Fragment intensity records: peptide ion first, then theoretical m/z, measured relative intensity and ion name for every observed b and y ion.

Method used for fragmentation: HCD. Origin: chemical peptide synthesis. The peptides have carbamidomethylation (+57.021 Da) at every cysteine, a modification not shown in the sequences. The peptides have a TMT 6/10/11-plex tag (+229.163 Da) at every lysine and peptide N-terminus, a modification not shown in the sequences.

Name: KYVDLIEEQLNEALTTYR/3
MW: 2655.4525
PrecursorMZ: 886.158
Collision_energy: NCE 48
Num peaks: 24
175.119 110 y_1
294.218 50 b_1^2
338.182 30 y_2
375.749 80 b_2^2
425.284 50 b_3^2
439.230 30 y_3
482.797 999 b_4^2
539.339 140 b_5^2
540.278 30 y_4
587.428 80 b_1
595.881 60 b_6^2
653.362 30 y_5
660.402 50 b_7^2
724.399 60 y_6
724.924 30 b_8^2
750.491 30 b_2
788.953 10 b_9^2
849.560 10 b_3
853.441 20 y_7
964.587 150 b_4
967.484 30 y_8
1077.671 30 b_5
1080.568 20 y_9
1208.627 10 y_10

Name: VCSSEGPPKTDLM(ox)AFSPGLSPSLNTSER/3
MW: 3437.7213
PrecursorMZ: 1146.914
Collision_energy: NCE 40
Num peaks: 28
175.119 320 y_1
304.162 50 y_2
329.239 340 b_1
391.194 50 y_3
452.230 30 y_8^2
489.269 220 b_2
492.241 70 y_4
576.301 130 b_3
606.284 70 y_5
663.333 170 b_4
700.884 120 b_9^2
719.368 60 y_6
751.408 40 b_10^2
792.376 370 b_5
806.400 40 y_7
808.921 999 b_11^2
849.397 380 b_6
865.463 220 b_12^2
903.453 390 y_8
938.981 60 b_13^2
946.450 70 b_7
990.485 240 y_9
1103.569 60 y_10
1160.591 130 y_11
1257.643 559 y_12
1344.675 270 y_13
1491.744 120 y_14
1562.781 100 y_15

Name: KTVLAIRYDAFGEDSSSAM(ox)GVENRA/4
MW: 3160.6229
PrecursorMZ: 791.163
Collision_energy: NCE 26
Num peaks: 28
360.199 80 y_3
396.687 80 y_7^2
432.206 100 y_8^2
475.722 60 y_9^2
489.242 200 y_4
506.985 220 b_9^3
519.238 60 y_10^2
588.310 40 y_5
641.708 120 b_13^3
645.331 300 y_6
680.051 440 b_14^3
709.061 180 b_15^3
738.072 220 b_16^3
767.083 200 b_17^3
790.762 999 b_18^3
839.773 240 b_19^3
858.781 100 b_20^3
863.404 160 y_8
891.803 60 b_21^3
934.818 80 b_22^3
950.436 120 y_9
1019.572 100 b_14^2
1037.468 60 y_10
1063.088 60 b_15^2
1106.604 100 b_16^2
1124.500 60 y_11
1150.120 60 b_17^2
1185.639 40 b_18^2

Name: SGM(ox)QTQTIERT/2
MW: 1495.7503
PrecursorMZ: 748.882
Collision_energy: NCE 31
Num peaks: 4
276.167 999 y_2
317.202 599 b_1
405.209 200 y_3
689.353 599 b_10^2

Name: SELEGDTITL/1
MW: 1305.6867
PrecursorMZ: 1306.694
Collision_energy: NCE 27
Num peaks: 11
317.202 50 b_1
446.245 180 b_2
559.329 220 b_3
688.371 529 b_4
745.393 110 b_5
748.372 10 y_7
860.420 999 b_6
861.456 30 y_8
961.468 549 b_7
1074.552 929 b_8
1175.599 430 b_9

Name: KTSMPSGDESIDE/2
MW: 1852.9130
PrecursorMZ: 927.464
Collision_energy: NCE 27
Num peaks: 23
148.060 10 y_1
263.087 80 y_2
376.171 20 y_3
463.203 10 y_4
545.820 40 b_6^2
574.331 20 b_7^2
587.428 60 b_1
592.246 10 y_5
631.844 549 b_8^2
688.476 30 b_2
696.366 370 b_9^2
739.882 769 b_10^2
775.508 40 b_3
796.424 500 b_11^2
853.937 999 b_12^2
906.548 260 b_4
948.379 160 y_9
1079.420 20 y_10
1090.633 30 b_6
1147.655 10 b_7
1262.682 30 b_8
1391.724 20 b_9
1478.756 20 b_10

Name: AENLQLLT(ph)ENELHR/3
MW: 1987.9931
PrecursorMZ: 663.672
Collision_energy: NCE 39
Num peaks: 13
175.119 230 y_1
301.207 80 b_1
312.178 90 y_2
425.262 110 y_3
430.250 170 b_2
544.293 999 b_3
554.305 70 y_4
657.377 360 b_4
668.347 150 y_5
780.383 20 y_12^2
785.435 440 b_5
797.390 90 y_6
898.520 90 b_6

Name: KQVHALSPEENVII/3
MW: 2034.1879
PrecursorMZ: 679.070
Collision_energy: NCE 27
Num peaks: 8
245.186 257 y_2
511.829 29 b_5^2
568.371 114 b_6^2
611.887 285 b_7^2
724.935 114 b_9^2
789.456 314 b_10^2
846.478 999 b_11^2
896.012 628 b_12^2

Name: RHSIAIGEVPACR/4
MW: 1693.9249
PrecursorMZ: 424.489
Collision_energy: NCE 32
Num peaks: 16
175.119 70 y_1
252.123 340 y_4^2
305.685 20 b_3^2
335.150 60 y_2
362.227 50 b_4^2
397.745 210 b_5^2
406.187 240 y_3
454.287 150 b_6^2
482.798 360 b_7^2
503.239 669 y_4
547.319 999 b_8^2
596.854 40 b_9^2
602.308 20 y_5
794.483 40 b_5
964.589 20 b_7
1093.632 40 b_8

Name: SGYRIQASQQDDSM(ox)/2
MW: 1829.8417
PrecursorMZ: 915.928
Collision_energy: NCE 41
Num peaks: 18
166.053 626 y_1
253.085 445 y_2
317.202 385 b_1
368.112 36 y_3
374.224 301 b_2
503.288 120 b_7^2
537.287 385 b_3
546.804 253 b_8^2
610.833 397 b_9^2
674.862 337 b_10^2
693.388 253 b_4
732.376 999 b_11^2
789.889 831 b_12^2
806.472 108 b_5
833.405 84 b_13^2
934.531 96 b_6
1005.568 60 b_7
1092.600 132 b_8

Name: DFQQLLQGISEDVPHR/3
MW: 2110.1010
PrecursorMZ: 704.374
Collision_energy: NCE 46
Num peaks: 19
175.119 410 y_1
205.119 10 y_3^2
312.178 60 y_2
345.197 360 b_1
409.231 380 y_3
492.266 579 b_2
508.299 609 y_4
620.324 849 b_3
623.326 90 y_5
748.383 999 b_4
752.369 40 y_6
839.401 180 y_7
861.467 290 b_5
952.485 40 y_8
974.551 60 b_6
1009.506 120 y_9
1102.609 20 b_7
1137.565 40 y_10
1250.649 20 y_11